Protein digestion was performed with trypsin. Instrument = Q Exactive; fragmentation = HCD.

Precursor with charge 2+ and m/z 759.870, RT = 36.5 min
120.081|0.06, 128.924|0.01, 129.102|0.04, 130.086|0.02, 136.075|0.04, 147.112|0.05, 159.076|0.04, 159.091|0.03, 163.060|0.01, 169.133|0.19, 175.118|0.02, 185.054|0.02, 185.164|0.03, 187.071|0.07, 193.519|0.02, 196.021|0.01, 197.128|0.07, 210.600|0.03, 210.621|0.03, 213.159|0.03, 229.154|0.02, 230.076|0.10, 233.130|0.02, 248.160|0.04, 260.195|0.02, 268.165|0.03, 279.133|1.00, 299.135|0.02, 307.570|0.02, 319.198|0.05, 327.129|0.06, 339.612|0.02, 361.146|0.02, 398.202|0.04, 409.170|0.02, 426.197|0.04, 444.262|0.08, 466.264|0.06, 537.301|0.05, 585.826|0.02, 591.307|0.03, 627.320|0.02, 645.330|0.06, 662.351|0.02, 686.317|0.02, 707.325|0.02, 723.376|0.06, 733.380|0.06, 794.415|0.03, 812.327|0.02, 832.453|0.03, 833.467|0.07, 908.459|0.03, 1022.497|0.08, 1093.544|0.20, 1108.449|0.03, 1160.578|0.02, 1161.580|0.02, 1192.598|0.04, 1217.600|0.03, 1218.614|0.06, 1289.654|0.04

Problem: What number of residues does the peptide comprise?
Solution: The peptide has 14 residues.

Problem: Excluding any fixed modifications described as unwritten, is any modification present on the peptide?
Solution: Modifications to report: none.

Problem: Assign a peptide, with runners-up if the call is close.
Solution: DNPVANNAWAFATK (firm)

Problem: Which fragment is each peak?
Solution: immonium F = 120.081; y1-H2O = 129.102; y1-NH3 = 130.086; y1 = 147.112; immonium W = 159.091; b2 = 230.076; y2 = 248.160; internal-PVA = 268.165; a3 = 299.135; y3 = 319.198; b3 = 327.129; a4 = 398.202; b4-NH3 = 409.170; b4 = 426.197; y4 = 466.264; y5 = 537.301; y12 2+ = 645.330; y6 = 723.376; y7 = 794.415; y8 = 908.459; y9 = 1022.497; y10 = 1093.544; y11 = 1192.598; y12 = 1289.654

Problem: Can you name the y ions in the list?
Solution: y1, y2, y3, y4, y5, y6, y7, y8, y9, y10, y11 and y12.

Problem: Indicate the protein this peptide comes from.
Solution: Chlorophyll a-b binding protein 3, chloroplastic (LHCB3, Q9S7M0), residues 247 to 260.

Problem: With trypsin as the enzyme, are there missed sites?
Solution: Missed cleavages: none.

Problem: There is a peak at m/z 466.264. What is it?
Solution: m/z 466.264 is due to y4, that is, the last 4 residues (FATK), charge 1+.